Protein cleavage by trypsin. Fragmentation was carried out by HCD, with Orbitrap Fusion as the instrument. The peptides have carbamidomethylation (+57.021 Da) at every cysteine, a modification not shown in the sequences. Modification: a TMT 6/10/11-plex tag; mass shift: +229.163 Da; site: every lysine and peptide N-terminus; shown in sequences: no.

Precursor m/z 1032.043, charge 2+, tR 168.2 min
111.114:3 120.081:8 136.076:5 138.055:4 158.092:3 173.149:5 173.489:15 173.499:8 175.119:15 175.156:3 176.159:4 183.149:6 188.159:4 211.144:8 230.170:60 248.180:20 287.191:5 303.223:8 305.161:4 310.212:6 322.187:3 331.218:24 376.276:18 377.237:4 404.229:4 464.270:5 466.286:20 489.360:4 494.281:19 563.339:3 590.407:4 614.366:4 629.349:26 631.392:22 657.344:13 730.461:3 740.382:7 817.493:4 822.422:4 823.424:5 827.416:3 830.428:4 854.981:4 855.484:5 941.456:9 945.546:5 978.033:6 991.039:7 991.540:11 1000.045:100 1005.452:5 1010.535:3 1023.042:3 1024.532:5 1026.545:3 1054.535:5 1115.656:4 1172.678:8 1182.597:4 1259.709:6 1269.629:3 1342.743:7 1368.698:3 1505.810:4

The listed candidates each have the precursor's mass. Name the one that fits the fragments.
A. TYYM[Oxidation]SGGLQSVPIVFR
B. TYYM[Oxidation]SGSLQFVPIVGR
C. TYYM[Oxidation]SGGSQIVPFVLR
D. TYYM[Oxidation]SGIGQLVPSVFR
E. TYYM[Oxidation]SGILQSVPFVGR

A
In terms of matched b and y ions, the counts are 13 for A, 7 for B, 10 for C, 10 for D and 7 for E.

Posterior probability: 99%
Ions assigned:
120.081 imm. F
136.076 imm. Y
158.092 y1-NH3
175.119 y1
230.170 tag ion
303.223 a1
305.161 y2-NH3
310.212 internal-VPI
322.187 y2
331.218 b1
404.229 y3-NH3
464.270 y8-H2O++
466.286 a2
494.281 b2
614.366 y5-NH3
629.349 a3
631.392 y5
657.344 b3
730.461 y6
740.382 b4-CH4SO
817.493 y7
827.416 b5-CH4SO
941.456 b7-CH4SO
945.546 y8
1000.045 prec-CH4SO++
1005.452 b7
1023.042 prec-H2O++
1054.535 b8-CH4SO
1115.656 y10
1172.678 y11
1182.597 b9-CH4SO
1259.709 y12
1269.629 b10-CH4SO
1342.743 y13-CH4SO
1368.698 b11-CH4SO
1505.810 y14-CH4SO